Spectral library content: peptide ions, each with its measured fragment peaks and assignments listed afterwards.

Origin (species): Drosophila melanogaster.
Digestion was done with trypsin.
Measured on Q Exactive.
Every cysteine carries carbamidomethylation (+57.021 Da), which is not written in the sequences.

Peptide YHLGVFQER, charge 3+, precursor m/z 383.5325
(120.081 9999) [imm. F]
(110.070 2347) [imm. H]
(432.219 2102) [y3+]
(374.662 1874)
(301.128 1577) [b2+]
(175.119 1395) [y1+]
(415.193 1369) [y3-NH3+]
(304.160 1215) [y2+]
(336.165 1137)
(147.113 1012)
(129.102 998)
(130.086 914)
(579.288 776) [y4+]
(611.261 740)
(570.303 709) [b5+]
(317.175 665)
(141.102 598)
(414.212 594) [b3+]
(994.024 588)
(468.247 576)
(748.317 550)
(471.236 526) [b4+]
(158.093 481) [y1-NH3+]
(654.325 461)
(1093.244 446)
(805.755 433)
(136.076 430) [imm. Y]
(472.229 422)
(847.369 420)
(872.900 395)
(542.305 394) [a5+]
(284.103 385)
(431.243 382)
(201.124 373)
(162.091 330)
(508.719 322)
(116.071 308)
(241.132 281)
(166.062 268)
(179.713 259)
(124.052 191)
How sure: almost certain

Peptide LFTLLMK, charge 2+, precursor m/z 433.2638
(120.081 9999) [imm. F]
(605.370 8022) [y5+]
(233.165 7372) [a2+]
(753.441 4528)
(278.153 4018) [y2+]
(391.237 3296) [y3+]
(215.139 3271) [int. TL]
(328.222 2680) [int. TLL]
(147.113 2467) [y1+]
(752.435 2042) [y6+]
(735.428 2032)
(257.197 1728)
(261.159 1636) [b2+]
(344.198 1551) [b3-H2O+]
(504.320 1216) [y4+]
(187.144 1131) [int. TL-CO]
(351.205 1083)
(362.206 1001) [b3+]
(130.086 959) [y1-NH3+]
(734.427 850) [y6-H2O+]
(210.950 518)
(177.110 516)
(231.112 477) [int. FT-H2O]
(801.232 399)
(447.296 330)
(457.282 326) [b4-H2O+]
(368.220 307)
(208.951 301)
(581.293 294)
(790.652 290)
(424.759 261)
(283.200 260)
(582.080 251)
(260.142 244) [y2-H2O+]
(205.101 232)
(133.086 231)
(128.108 202)
(104.053 201) [imm. M]
(225.485 196)
(280.125 193)
(249.125 190) [int. FT]
(122.565 177)
(169.132 176)
(108.098 151)
(116.112 138)
How sure: almost certain

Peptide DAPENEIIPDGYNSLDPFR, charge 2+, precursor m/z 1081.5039
(1280.593 9999) [y11+]
(419.240 2323) [y3+]
(1393.672 1692) [y12+]
(470.189 1598) [int. PENE]
(583.273 1187) [y10-H2O++]
(769.334 1097) [b7+]
(1068.518 1048) [y9+]
(656.250 963) [b6+]
(341.146 911) [int. PEN]
(696.355 720) [int. PENEII]
(639.223 680) [b6-NH3+]
(882.425 573) [b8+]
(752.304 543) [b7-NH3+]
(227.102 480) [int. PE]
(1506.757 478) [y13+]
(1507.729 403)
(357.175 384) [int. NEI]
(555.275 371)
(566.246 264)
(679.325 261)
(175.119 260) [y1+]
(244.093 248) [int. EN]
(848.415 244) [y7+]
(724.311 232)
(680.285 215)
(534.265 194) [y4+]
(1395.659 190)
(652.289 185)
(865.394 173) [b8-NH3+]
(1183.516 156)
(988.456 140)
(668.349 139)
(883.409 138)
(635.267 133)
(1420.725 112)
(442.191 110)
(510.184 103) [b5-NH3+]
(199.108 102) [int. PE-CO]
How sure: almost certain